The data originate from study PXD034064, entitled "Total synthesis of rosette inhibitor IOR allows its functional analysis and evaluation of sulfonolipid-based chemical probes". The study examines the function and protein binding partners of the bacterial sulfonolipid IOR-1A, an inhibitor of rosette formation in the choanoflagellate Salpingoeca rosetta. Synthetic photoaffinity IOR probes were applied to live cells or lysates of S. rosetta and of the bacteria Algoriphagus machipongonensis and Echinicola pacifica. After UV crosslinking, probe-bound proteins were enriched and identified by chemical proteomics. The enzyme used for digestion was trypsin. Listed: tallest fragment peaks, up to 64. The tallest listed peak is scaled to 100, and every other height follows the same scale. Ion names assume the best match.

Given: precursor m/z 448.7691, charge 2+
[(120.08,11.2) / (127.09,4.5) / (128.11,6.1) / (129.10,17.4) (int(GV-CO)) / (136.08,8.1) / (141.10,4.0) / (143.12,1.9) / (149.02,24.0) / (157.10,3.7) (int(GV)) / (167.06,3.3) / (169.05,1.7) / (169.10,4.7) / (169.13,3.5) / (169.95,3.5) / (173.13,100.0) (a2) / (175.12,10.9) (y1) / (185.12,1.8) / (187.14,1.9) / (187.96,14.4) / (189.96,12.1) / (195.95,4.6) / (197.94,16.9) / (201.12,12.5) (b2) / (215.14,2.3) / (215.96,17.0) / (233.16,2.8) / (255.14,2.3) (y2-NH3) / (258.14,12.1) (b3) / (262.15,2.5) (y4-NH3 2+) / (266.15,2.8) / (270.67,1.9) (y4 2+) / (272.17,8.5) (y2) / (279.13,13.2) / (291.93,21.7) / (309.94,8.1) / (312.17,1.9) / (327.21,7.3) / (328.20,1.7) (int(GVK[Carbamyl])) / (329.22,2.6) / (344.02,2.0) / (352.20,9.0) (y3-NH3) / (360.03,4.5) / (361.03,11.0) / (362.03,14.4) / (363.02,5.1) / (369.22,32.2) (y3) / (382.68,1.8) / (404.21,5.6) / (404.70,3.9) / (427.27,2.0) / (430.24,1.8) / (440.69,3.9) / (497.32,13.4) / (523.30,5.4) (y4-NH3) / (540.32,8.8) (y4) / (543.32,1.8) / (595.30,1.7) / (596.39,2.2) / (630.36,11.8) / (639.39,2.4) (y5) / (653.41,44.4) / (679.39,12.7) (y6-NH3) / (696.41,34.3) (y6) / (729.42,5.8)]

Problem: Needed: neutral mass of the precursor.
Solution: Computed: 895.524 Da. Method: (m/z − 1.00728) × 2.

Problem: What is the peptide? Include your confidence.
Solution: SIGVK[Carbamyl]PPR
ID confidence: 90%

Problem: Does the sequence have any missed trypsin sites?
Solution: There are none.

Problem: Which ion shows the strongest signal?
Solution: mz=173.13; ion=a2; description=the first 2 residues (SI), charge 1+, minus CO

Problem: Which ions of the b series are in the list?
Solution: b2 and b3.